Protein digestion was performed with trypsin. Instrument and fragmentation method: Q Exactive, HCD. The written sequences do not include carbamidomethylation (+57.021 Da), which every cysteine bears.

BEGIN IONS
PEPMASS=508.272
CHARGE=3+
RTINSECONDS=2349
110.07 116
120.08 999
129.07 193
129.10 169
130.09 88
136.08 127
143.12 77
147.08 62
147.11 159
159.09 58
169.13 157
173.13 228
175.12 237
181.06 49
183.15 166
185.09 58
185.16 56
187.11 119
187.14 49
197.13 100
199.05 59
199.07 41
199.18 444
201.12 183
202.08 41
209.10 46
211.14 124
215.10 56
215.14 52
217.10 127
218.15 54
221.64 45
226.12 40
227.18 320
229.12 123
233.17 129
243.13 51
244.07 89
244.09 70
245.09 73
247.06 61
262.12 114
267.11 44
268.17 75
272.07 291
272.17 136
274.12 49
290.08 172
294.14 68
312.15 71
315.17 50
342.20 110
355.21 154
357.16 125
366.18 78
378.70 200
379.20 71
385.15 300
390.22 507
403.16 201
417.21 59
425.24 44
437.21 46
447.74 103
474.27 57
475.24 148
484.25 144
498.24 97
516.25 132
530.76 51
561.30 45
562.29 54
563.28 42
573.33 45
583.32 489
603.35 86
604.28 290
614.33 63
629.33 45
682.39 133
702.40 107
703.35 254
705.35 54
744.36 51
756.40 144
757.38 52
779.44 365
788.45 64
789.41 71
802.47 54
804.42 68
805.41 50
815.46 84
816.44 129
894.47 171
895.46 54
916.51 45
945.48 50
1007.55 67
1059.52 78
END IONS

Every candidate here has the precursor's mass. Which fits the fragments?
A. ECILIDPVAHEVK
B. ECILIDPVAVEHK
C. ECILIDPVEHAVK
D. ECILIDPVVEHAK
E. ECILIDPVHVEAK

Answer: D (ECILIDPVVEHAK).

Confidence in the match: good, 90%
Peaks accounted for: immonium H = 110.07, y(1)-H2O+ = 129.10, y(1)-NH3+ = 130.09, y(1)+ = 147.11, y(2)-NH3+ = 201.12, y(2)+ = 218.15, b(2)-H2O+ = 272.07, b(2)+ = 290.08, internal DPV = 312.15, internal LID = 342.20, y(3)+ = 355.21, internal VEH = 366.18, b(3)-H2O+ = 385.15, y(7)++ = 390.22, b(3)+ = 403.16, internal IDPV = 425.24, internal VEHA = 437.21, y(8)++ = 447.74, y(4)+ = 484.25, b(4)-H2O+ = 498.24, b(4)+ = 516.25, y(5)+ = 583.32, b(5)+ = 629.33, y(6)+ = 682.39, b(6)+ = 744.36, y(7)+ = 779.44, y(8)+ = 894.47, y(9)+ = 1007.55